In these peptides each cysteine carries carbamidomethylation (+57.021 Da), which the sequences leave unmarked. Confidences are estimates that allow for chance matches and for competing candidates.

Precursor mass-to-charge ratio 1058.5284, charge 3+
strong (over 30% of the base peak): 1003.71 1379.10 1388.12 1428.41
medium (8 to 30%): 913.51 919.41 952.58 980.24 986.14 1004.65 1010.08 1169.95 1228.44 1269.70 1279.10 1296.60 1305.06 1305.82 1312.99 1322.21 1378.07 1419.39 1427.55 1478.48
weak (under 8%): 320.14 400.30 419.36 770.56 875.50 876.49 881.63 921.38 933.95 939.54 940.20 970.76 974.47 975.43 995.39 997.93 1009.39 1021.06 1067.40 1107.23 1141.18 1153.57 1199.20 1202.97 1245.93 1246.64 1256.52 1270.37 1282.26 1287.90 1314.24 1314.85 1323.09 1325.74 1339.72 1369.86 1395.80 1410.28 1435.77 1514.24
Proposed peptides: {"SAQIPDASVVQTVVTDADN(deam)GAASVKDTIVTAE": 0.90}
PTMs: deamidation on N19; Formula: C133H221N35O54; Taxon: Schizosaccharomyces pombe; Order taken from the database: S1-I4, P5-S8, V9-V13, T15-A21, A22-S23, V24-I28, A31-E32
Fragment ions:
- y3, 320.14
- y4, 419.36
- y9, 975.43
- y19²⁺, 939.54
- y28²⁺, 1388.12
- b4, 400.30
- b8, 770.56
- b13, 1296.60
- b14, 1395.80
- b21²⁺, 1021.06
- b28²⁺, 1378.07
- b29²⁺, 1427.55
- b30²⁺, 1478.48
- y20-H2O²⁺, 980.24
- b27-H2O²⁺ or b27-NH3²⁺, 1312.99
- y28-H2O²⁺ or y28-NH3²⁺, 1379.10

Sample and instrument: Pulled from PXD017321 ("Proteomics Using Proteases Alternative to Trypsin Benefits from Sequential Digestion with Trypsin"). Sample origin: Schizosaccharomyces pombe OY26. Conditions of this sample: strain: oy26; material: whole cell lysate; extract: in-gel digest with GluC. Enzyme: Glu-C. Instrument and fragmentation method: LTQ Orbitrap Elite, CID. Fragment m/z values are accurate only to about 0.5.